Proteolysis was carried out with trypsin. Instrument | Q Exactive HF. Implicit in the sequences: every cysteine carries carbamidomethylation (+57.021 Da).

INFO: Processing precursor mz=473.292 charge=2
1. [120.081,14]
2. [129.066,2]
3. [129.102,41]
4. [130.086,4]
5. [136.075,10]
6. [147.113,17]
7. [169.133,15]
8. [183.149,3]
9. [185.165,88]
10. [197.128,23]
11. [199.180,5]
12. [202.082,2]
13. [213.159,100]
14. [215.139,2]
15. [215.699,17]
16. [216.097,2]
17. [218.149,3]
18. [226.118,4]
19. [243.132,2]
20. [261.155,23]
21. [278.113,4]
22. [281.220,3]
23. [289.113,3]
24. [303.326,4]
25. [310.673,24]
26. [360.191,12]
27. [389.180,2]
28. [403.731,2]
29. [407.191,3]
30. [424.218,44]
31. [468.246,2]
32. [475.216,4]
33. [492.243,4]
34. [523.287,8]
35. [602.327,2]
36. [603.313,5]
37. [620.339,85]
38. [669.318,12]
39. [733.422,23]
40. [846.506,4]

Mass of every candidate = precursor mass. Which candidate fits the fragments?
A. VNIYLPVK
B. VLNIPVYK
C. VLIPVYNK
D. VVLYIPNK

Option C, VLIPVYNK. The counts of b and y ions that match are 2 for A, 4 for B, 9 for C and 3 for D.

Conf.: 0.99
Marked peaks:
147.113,y1
261.155,y2
424.218,y3
523.287,y4
620.339,y5
310.673,y5^2+
733.422,y6
846.506,y7
213.159,b2
129.102,y1-18
130.086,y1-17
407.191,y3-17
603.313,y5-17
185.165,a2
169.133,int. PV-28
197.128,int. PV
278.113,int. YN
360.191,int. PVY
136.075,immonium Y